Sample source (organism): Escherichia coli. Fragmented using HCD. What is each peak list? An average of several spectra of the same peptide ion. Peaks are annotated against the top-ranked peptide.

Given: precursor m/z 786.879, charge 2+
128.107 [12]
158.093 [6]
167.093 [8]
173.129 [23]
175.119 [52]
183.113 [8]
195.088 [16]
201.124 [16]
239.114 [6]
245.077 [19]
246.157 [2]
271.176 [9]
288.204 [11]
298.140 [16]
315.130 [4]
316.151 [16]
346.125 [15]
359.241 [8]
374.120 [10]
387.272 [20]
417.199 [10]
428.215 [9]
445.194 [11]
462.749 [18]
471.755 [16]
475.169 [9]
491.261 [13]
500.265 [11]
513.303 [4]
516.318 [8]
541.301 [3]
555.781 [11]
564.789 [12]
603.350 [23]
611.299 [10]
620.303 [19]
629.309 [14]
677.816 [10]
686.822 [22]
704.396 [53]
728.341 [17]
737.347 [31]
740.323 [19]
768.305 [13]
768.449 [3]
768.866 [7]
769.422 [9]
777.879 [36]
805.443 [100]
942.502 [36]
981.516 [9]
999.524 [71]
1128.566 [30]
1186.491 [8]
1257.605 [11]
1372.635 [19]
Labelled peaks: {"158.09": "y1-NH3", "167.09": "GH-CO internal", "173.13": "a2", "175.12": "y1", "183.11": "b2-H2O", "195.09": "GH internal", "201.12": "b2", "239.11": "HT internal", "245.08": "DE internal", "271.18": "y2-NH3", "288.20": "y2", "298.14": "b3-H2O", "316.15": "b3", "346.13": "TDE internal", "374.12": "DEE internal", "387.27": "y3", "417.20": "a4", "445.19": "b4", "462.75": "y8-H2O++", "471.76": "y8++", "475.17": "TDEE internal", "491.26": "y9-H2O++", "500.27": "y9++", "516.32": "y4", "555.78": "y10-H2O++", "564.79": "y10++", "603.35": "y5", "620.30": "y11-H2O++", "629.31": "y11++", "677.82": "y12-H2O++", "686.82": "y12++", "704.40": "y6", "728.34": "y13-H2O++", "737.35": "y13++", "777.88": "precursor-H2O++", "805.44": "y7", "942.50": "y8", "981.52": "y9-H2O", "999.52": "y9", "1128.57": "y10", "1186.49": "b11", "1257.61": "y11", "1372.64": "y12"}
Peptide: VTDEEGHTTSEVIR
Estimated confidence: 99%
PTMs: none
Intensity explained: 90%
Cleavages seen: 13 of 13
Residues the ladder does not order: none